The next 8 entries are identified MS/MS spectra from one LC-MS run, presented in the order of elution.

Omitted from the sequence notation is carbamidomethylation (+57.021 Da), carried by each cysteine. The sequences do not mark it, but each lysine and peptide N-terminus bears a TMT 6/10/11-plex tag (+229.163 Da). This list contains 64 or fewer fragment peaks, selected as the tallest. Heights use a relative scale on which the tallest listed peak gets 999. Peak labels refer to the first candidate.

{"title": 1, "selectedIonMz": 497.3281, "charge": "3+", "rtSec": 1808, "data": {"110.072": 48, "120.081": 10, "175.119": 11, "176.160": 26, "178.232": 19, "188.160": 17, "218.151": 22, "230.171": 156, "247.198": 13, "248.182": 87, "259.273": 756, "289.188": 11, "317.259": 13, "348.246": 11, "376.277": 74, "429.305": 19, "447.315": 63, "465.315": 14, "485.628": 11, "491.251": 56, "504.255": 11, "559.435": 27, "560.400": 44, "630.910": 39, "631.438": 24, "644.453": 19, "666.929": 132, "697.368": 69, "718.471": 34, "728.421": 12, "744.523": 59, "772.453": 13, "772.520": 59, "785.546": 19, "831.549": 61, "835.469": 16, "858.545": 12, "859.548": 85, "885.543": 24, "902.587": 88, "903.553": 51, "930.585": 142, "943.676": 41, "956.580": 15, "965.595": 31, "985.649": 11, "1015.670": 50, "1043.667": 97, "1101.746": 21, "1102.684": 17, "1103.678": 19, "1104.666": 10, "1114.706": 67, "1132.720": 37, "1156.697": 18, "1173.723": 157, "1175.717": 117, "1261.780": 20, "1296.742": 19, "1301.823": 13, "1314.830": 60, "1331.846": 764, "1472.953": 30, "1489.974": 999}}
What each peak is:
ion	m/z
p	1489.974
cleaved tag	230.171
b5	930.585
b6	1043.667
a5	902.587
b4	859.548
y1	376.277
b7	1114.706
y2	447.315
a4	831.549
a3	744.523
b3	772.520
y7	903.553
a6	1015.670
y3	560.400
y5	718.471
a1	559.435
y7-H2O	885.543
y4	631.438
y2-H2O	429.305
b2	644.453
Likeliest peptide: KGQSALAK (prob. 99%)
Elemental formula: C58[13C]12H123N14[15N]3O17 | Precursor error: +1.9 ppm | Intensity explained: 44% | Order not shown by the fragments: none

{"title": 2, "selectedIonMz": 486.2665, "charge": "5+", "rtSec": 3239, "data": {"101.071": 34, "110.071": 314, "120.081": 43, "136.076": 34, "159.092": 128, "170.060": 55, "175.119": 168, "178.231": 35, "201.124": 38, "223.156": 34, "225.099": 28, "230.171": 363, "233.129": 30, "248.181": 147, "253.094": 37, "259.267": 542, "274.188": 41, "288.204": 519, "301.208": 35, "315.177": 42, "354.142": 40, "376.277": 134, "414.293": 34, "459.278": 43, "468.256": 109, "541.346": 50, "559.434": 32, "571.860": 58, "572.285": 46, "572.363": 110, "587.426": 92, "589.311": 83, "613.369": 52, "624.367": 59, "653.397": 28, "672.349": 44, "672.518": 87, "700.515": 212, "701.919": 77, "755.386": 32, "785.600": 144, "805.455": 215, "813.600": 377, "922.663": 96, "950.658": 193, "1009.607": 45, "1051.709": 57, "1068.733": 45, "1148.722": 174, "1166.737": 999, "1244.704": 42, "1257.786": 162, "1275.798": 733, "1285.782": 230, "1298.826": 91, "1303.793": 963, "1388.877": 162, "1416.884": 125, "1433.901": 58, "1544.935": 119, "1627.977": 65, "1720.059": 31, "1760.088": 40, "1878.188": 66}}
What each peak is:
ion	m/z
b6	1166.737
b7	1303.793
a7	1275.798
y2	288.204
b3	813.600
cleaved tag	230.171
imm. H	110.071
b7-H2O	1285.782
b2	700.515
b4	950.658
b6-H2O	1148.722
y1	175.119
a8	1388.877
a3	785.600
imm. W	159.092
b8	1416.884
b9	1544.935
a4	922.663
b1	587.426
a2	672.518
y4	589.311
b10-CH4SO	1627.977
b5	1051.709
y4-NH3	572.285
y5-CH4SO	672.349
int HTD	354.142
int DH	253.094
imm. Q	101.071
a1	559.434
int DH-CO	225.099
Likeliest peptide: KLLHTDHIQM[+15.9949]M[+15.9949]WDLR (prob. 99%)
Elemental formula: C102[13C]8H177N27[15N]2O28S2 | Precursor error: -0.3 ppm | Intensity explained: 71% | Order not shown by the fragments: W12-D13

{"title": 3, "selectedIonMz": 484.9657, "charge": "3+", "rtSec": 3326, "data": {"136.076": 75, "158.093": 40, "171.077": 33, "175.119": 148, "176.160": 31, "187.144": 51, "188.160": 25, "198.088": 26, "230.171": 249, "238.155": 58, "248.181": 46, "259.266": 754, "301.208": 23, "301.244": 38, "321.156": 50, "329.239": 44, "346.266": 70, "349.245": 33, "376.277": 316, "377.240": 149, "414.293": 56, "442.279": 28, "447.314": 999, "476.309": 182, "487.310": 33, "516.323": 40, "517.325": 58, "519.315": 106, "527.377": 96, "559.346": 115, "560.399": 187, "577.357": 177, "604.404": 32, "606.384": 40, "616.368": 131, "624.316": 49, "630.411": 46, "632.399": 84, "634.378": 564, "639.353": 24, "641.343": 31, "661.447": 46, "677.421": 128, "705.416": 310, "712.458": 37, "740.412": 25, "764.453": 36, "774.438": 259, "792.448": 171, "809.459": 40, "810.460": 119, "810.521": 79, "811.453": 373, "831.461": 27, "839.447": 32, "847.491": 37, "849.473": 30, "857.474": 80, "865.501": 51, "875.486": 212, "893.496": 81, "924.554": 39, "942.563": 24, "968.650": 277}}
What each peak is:
ion	m/z
y2	447.314
b4	634.378
y1	376.277
b5	705.416
b6-H2O	774.438
cleaved tag	230.171
b7-H2O	875.486
y3	560.399
b2	476.309
b3	577.357
b6	792.448
b1	377.240
b4-H2O	616.368
a5	677.421
b3-H2O	559.346
b7	893.496
a7	865.501
y4	661.447
a4	606.384
a6	764.453
a1	349.245
Likeliest peptide: FVTGASTIAK (prob. 99%)
Elemental formula: C61[13C]8H115N13[15N]2O18 | Precursor error: -0.1 ppm | Intensity explained: 56% | Order not shown by the fragments: none

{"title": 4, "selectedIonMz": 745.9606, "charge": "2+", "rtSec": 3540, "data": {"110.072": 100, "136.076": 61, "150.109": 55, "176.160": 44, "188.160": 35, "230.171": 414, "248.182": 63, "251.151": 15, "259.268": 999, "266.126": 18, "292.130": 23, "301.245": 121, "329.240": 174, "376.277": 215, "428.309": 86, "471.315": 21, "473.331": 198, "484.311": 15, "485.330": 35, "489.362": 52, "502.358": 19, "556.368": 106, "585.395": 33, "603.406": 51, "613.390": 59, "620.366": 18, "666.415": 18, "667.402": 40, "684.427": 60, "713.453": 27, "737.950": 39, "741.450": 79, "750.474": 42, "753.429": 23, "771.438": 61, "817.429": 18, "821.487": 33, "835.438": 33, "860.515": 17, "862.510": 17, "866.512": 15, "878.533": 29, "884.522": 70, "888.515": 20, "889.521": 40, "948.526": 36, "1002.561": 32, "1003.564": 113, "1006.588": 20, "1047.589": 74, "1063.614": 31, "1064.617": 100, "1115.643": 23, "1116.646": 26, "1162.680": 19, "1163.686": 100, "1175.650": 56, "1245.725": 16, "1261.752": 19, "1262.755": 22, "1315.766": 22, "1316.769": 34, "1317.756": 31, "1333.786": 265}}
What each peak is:
ion	m/z
cleaved tag	230.171
y1	376.277
b1	329.240
a1	301.245
b2	428.309
b5	741.450
b4	613.390
y2	489.362
y3	603.406
y4	750.474
b3	485.330
y3-H2O	585.395
b7	1002.561
y7	1063.614
y5	878.533
a5	713.453
b8 isotope	1116.646
b8	1115.643
b6	888.515
y6	1006.588
y8	1162.680
Likeliest peptide: VVGQQFNIK (prob. 99%)
Elemental formula: C63[13C]8H117N15[15N]2O17 | Precursor error: +3.0 ppm | Intensity explained: 33% | Order not shown by the fragments: none

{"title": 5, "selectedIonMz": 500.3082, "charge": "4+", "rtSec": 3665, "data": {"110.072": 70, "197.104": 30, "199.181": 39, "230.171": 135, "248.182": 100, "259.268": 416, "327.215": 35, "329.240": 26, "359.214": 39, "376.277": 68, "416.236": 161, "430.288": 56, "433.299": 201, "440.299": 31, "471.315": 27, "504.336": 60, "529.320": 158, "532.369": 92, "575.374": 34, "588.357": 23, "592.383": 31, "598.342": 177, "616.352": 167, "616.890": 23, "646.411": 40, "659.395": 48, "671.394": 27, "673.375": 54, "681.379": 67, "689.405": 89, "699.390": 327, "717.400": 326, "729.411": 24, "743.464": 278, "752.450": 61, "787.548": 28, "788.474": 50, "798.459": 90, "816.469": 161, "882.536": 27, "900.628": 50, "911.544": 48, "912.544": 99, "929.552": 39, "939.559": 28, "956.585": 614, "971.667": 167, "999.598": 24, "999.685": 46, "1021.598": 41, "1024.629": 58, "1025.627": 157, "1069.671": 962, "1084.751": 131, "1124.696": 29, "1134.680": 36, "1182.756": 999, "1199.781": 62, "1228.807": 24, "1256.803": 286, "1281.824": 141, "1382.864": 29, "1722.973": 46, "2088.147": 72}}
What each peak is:
ion	m/z
y9	1182.756
y8	1069.671
y7	956.585
b5-H2O	699.390
b5	717.400
y5	743.464
y2	433.299
b4-H2O	598.342
b4	616.352
b6	816.469
b2	416.236
b3	529.320
y10	1281.824
cleaved tag	230.171
y3	532.369
b6-H2O	798.459
a5	689.405
y1	376.277
b8-H2O	1024.629
a6	788.474
b7-H2O	911.544
y4	646.411
b7	929.552
b1	359.214
int IGR	327.215
int IIGR	440.299
y11	1382.864
y7-NH3	939.559
y6-NH3	882.536
a4	588.357
Likeliest peptide: EGLSTVIIGRPNVGK (prob. 99%)
Elemental formula: C83[13C]8H158N22[15N]2O25 | Precursor error: -0.1 ppm | Intensity explained: 69% | Order not shown by the fragments: G9-R10
Likely interfering peptide: KLSIAIDGPAAAGK (4+), giving y3 504.336, y4 575.374, b3 787.548, b4 900.628, b5 971.667, b6 1084.751, b7 1199.781, b8 1256.803

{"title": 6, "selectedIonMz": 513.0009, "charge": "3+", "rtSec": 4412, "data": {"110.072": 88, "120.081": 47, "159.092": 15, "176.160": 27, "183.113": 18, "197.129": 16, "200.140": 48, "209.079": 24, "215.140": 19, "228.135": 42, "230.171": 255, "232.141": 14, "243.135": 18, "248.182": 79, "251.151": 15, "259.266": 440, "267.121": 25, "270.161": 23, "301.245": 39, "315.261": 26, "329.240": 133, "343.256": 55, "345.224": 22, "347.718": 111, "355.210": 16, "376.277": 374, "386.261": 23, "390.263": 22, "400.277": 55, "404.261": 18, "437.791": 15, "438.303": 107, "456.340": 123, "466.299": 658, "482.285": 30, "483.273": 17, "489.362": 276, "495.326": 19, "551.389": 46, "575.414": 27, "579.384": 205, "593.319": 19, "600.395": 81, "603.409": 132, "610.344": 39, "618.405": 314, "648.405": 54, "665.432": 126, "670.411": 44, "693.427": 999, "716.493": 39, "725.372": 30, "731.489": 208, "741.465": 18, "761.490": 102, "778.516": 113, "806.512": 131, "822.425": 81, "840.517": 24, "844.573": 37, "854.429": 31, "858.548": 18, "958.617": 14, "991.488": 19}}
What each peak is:
ion	m/z
b4	693.427
b2	466.299
y1	376.277
y3	618.405
y2	489.362
cleaved tag	230.171
y4	731.489
b3	579.384
b1	329.240
b5	806.512
a4	665.432
a5	778.516
a2	438.303
imm. H	110.072
y3-H2O	600.395
int IN-CO	200.140
a3	551.389
int IN	228.135
a1	301.245
y5	844.573
int LE-CO	215.140
int LE	243.135
int HI	251.151
y6	958.617
Likeliest peptide: VHINILEIK (prob. 99%)
Elemental formula: C66[13C]8H127N15[15N]2O17 | Precursor error: +0.2 ppm | Intensity explained: 69% | Order not shown by the fragments: none

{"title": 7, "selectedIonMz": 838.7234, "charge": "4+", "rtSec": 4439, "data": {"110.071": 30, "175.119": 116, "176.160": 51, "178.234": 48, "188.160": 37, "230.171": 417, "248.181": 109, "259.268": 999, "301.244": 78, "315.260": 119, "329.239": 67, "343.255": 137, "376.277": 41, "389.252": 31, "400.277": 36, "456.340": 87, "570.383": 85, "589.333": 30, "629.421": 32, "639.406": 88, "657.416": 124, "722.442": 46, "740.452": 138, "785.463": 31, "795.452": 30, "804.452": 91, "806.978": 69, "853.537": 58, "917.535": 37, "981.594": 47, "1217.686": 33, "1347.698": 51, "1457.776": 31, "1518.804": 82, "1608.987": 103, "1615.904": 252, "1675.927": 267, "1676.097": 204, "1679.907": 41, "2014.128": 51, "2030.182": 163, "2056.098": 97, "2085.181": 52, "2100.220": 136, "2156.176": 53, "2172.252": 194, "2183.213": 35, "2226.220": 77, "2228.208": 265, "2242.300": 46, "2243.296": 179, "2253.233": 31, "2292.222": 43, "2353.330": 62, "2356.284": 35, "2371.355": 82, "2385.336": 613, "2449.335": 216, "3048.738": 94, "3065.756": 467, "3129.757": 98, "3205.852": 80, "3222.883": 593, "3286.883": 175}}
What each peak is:
ion	m/z
cleaved tag	230.171
y12-CH4SO	1615.904
y16-CH4SO	2172.252
y17-CH4SO	2243.296
y14-CH4SO	2030.182
b5-CH4SO	740.452
b1	343.255
b4	657.416
a1	315.260
y1	175.119
b12-CH4SO	1608.987
b5	804.452
b4-H2O	639.406
b2	456.340
b3	570.383
y18-CH4SO	2371.355
b6-CH4SO	853.537
b7-CH4SO	981.594
y12	1679.907
b6	917.535
a4	629.421
y3	389.252
y5	589.333
Likeliest peptide: IINSM[+15.9949]LQAAAGKPVNFKEM[+15.9949]AETLR (prob. 90%)
Elemental formula: C139[13C]12H254N35[15N]3O42S2 | Precursor error: -0.5 ppm | Intensity explained: 32% | Order not shown by the fragments: Q7-K12, P13-M19, A20-E21, T22-L23

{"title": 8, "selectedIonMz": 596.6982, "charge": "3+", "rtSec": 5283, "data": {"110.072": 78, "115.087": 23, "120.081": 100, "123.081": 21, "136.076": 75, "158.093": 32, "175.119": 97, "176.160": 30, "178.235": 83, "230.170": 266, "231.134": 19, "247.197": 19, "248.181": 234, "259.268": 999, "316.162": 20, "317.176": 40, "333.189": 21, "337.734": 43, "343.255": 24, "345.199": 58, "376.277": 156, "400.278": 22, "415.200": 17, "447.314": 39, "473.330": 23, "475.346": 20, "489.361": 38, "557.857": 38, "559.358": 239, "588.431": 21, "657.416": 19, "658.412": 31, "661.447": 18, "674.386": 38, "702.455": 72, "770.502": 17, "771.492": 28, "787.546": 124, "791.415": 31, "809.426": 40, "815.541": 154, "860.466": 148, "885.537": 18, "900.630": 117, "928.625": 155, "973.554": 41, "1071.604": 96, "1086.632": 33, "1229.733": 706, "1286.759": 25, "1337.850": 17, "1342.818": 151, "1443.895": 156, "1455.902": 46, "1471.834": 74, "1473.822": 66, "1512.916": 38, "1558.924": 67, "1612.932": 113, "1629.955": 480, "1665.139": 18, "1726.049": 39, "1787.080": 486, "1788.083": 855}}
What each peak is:
ion	m/z
p	1788.083
b6	1229.733
cleaved tag	230.170
y5	559.358
y10	1443.895
b4	928.625
b3	815.541
b7	1342.818
y7	860.466
a3	787.546
a4	900.630
y1	175.119
b2	702.455
b1	345.199
b8	1455.902
y8	973.554
b5 2+	557.857
y6	674.386
b9	1512.916
y9	1086.632
y1-NH3	158.093
y3	333.189
y3-NH3	316.162
int IWD	415.200
Likeliest peptide: DKLIWDLIGTR (prob. 99%)
Elemental formula: C77[13C]8H140N18[15N]2O21 | Precursor error: +0.9 ppm | Intensity explained: 49% | Order not shown by the fragments: none

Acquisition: organism=Bacillus subtilis PY79. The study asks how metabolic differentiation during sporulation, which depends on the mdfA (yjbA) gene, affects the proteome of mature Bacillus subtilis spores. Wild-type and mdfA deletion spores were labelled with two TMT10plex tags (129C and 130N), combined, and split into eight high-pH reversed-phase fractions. Conditions of this sample: strain: PY79; material: mature spores; extract: high pH reversed-phase peptide fraction; fraction: 7. The enzyme used for digestion was trypsin. The peptides were measured on Orbitrap Fusion.